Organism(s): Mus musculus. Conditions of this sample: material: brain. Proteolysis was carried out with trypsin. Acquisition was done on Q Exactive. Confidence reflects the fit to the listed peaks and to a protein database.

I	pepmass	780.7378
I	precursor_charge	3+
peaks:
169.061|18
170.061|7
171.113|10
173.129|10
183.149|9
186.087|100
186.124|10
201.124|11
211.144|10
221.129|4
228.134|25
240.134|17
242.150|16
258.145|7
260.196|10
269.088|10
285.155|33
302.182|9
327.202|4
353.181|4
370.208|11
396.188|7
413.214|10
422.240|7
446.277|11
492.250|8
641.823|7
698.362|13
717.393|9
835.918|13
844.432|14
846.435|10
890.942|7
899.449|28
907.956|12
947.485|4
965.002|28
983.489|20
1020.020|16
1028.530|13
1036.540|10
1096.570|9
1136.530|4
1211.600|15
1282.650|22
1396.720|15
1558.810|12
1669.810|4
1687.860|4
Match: ANVQLQQYLADLHEAEAWIK
Confidence in the match: confident, 99%
PTMs: none; Molecular formula: C106H162N28O32; Calculated mass: 2339.1910 Da; Precursor mass error: +0.2 ppm; Share of listed intensity explained: 64%; Bond coverage: 13 of 19; Organism: Mus musculus; Order not fixed by the main ion series: A1-N2, Q6-Y8, A15-A17, I19-K20
Peak labels: 169.061 [b2-NH3], 186.087 [b2], 228.134 [internal VQ], 242.150 [internal QL], 260.196 [y2], 285.155 [b3], 370.208 [internal QLQ], 396.188 [b4-NH3], 413.214 [b4], 446.277 [y3], 492.250 [y8 2+], 641.823 [y11 2+], 698.362 [y12 2+], 717.393 [y6], 846.435 [y7], 899.449 [y15-NH3 2+], 907.956 [y15 2+], 983.489 [y8], 1020.020 [y17-NH3 2+], 1028.530 [y17 2+], 1096.570 [y9], 1211.600 [y10], 1282.650 [y11], 1669.810 [y14-NH3]